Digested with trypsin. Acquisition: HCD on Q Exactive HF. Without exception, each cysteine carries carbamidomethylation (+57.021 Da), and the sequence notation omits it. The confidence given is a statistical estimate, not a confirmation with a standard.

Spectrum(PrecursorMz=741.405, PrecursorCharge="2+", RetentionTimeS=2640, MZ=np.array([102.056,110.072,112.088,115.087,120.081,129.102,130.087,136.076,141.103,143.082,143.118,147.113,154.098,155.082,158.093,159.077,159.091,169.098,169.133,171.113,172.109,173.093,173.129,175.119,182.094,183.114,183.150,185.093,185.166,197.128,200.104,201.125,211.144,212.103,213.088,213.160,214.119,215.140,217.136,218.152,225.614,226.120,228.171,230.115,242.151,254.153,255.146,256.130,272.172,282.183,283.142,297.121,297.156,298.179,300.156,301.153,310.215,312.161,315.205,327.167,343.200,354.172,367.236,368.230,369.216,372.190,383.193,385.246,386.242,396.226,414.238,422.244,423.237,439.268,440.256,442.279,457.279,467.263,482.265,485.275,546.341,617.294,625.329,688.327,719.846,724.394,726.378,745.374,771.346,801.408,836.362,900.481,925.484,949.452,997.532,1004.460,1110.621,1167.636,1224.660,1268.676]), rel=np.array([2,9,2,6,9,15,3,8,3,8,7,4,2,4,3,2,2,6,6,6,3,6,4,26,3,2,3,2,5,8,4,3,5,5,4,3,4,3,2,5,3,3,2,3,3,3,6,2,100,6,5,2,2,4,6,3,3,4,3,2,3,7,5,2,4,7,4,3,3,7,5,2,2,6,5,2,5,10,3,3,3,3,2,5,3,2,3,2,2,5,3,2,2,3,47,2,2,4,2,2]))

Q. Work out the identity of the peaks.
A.
175.119: y1
272.172: y2
617.294: y5
688.327: y6
801.408: y7
900.481: y8
997.532: y9
1110.621: y10
1167.636: y11
1268.676: y12
143.082: b2
214.119: b3
372.190: b5
485.275: b6
158.093: y1-NH3
255.146: y2-NH3
297.156: b4-H2O
354.172: b5-H2O
467.263: b6-H2O
115.087: a2
457.279: a6
143.118: internal GL-CO
155.082: internal AT-H2O
159.077: internal TG
169.133: internal PV-CO
171.113: internal GL
173.093: internal AT
183.150: internal LP-CO
185.093: internal DP-CO
185.166: internal VL-CO
197.128: internal PV
211.144: internal LP
212.103: internal ATG-H2O
213.088: internal DP
213.160: internal VL
230.115: internal ATG
301.153: internal AATG
310.215: internal LPV
343.200: internal ATGL
367.236: internal GLPV
369.216: internal TGLP
385.246: internal VLAT
102.056: imm E
112.088: imm R-NH3

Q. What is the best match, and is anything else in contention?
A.
* AAATGLPVLATEDPR: 0.99

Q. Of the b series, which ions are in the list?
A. b2, b3, b5 and b6.

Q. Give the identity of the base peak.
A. The identity of the m/z 272.172 peak is y2: the last 2 residues (PR), charge 1+.

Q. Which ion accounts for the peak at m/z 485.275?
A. The signal at m/z 485.275 corresponds to b6, namely the first 6 residues (AAATGL), charge 1+.